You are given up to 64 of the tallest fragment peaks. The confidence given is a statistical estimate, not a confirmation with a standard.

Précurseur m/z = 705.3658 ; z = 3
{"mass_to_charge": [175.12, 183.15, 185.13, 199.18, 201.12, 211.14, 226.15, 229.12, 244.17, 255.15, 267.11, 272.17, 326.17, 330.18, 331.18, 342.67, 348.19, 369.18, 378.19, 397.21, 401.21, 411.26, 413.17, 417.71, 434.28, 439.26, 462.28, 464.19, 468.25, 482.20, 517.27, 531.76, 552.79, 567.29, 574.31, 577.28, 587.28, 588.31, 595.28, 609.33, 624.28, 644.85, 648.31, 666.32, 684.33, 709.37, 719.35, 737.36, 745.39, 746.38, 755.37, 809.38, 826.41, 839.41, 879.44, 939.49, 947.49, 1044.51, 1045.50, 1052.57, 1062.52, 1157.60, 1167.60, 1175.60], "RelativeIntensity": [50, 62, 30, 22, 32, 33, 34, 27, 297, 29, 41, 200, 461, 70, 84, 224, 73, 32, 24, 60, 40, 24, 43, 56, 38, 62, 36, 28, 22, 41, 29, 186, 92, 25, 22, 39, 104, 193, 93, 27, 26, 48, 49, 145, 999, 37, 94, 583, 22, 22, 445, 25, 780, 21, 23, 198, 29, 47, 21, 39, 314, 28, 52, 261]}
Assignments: 175.12 [y1+] | 272.17 [y2+] | 401.21 [y3+] | 587.28 [y5+] | 684.33 [y6+] | 342.67 [y6++] | 755.37 [y7+] | 378.19 [y7++] | 826.41 [y8+] | 939.49 [y9+] | 1052.57 [y10+] | 1167.60 [y11+] | 267.11 [b2+] | 482.20 [b5+] | 595.28 [b6+] | 666.32 [b7+] | 737.36 [b8+] | 369.18 [b8++] | 417.71 [b9++] | 947.49 [b10+] | 1062.52 [b11+] | 531.76 [b11++] | 1175.60 [b12+] | 588.31 [b12++] | 644.85 [b13++] | 255.15 [y2-NH3+] | 809.38 [y8-NH3+] | 464.19 [b5-H2O+] | 577.28 [b6-H2O+] | 648.31 [b7-H2O+] | 719.35 [b8-H2O+] | 1044.51 [b11-H2O+] | 1157.60 [b12-H2O+] | 567.29 [a6+] | 709.37 [a8+] | 183.15 [int. PI-CO] | 185.13 [int. AI] | 201.12 [int. ID-CO] | 211.14 [int. PI] | 229.12 [int. ID] | 326.17 [int. PID] | 397.21 [int. APID] | 413.17 [int. PGEE] | 439.26 [int. PIDL]
Putative peptide: EHSGAIAAPIDLIAAPGEEPR, probability 0.99
Modified residues: none; Formula: C92H148N26O31; Precursor error: -2.3 ppm; Share of listed intensity explained: 86%; Bond coverage: 16 of 20; From protein: Chaperone protein HtpG (htpG, A0ABX6EJZ7); Residues: 256-276; Order not fixed by the main ion series: E1-H2, S3-A5, G17-E18

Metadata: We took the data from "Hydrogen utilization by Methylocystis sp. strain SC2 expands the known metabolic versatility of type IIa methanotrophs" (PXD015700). The specimen is from Methylocystis hydrogenophila. Cell pellets lysed by sonication in 2% sodium deoxycholate with TCEP at 95 °C, alkylated with iodoacetamide, digested with LysC and trypsin, SDC removed with TFA, C18 desalted; label-free LC-MS/MS on Q Exactive. Proteins were cut into peptides with trypsin. Note that the instrument was Q Exactive.